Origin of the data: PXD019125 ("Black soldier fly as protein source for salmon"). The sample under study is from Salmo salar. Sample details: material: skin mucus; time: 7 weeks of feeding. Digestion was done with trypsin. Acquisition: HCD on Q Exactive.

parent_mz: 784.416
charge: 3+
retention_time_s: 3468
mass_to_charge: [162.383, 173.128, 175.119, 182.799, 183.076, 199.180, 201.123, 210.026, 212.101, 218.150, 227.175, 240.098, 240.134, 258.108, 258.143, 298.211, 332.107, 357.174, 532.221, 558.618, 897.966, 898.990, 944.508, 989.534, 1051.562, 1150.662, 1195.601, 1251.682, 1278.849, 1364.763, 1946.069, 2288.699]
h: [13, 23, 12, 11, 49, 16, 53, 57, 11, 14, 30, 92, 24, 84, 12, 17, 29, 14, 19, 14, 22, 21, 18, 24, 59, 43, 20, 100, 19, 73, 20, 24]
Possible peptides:
1. [Acetyl]-ASGVTVTDDVITVFNEMKVRK (very likely, 90%)
Modified residues: acetylation on the N-terminus; Chemical formula: C102H171N27O34S; Theoretical neutral mass: 2350.2202 Da; Share of listed intensity explained: 61%; Cleavages seen: 6 of 20; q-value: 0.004; Organism: Salmo salar; Neutral mass: 2350.226 Da; Order not shown by the fragments: A1-G3, T5-V6, T7-V10, T12-V13, F14-K21
Identified fragments:
1251.68 y10
240.10 b3-H2O
258.11 b3
1364.76 y11
1051.56 y8
201.12 VT internal
183.08 b2-H2O
332.11 TDD internal
240.13 GVT-H2O internal
173.13 VT-CO internal
897.97 y15(2+)
357.17 b4
258.14 GVT internal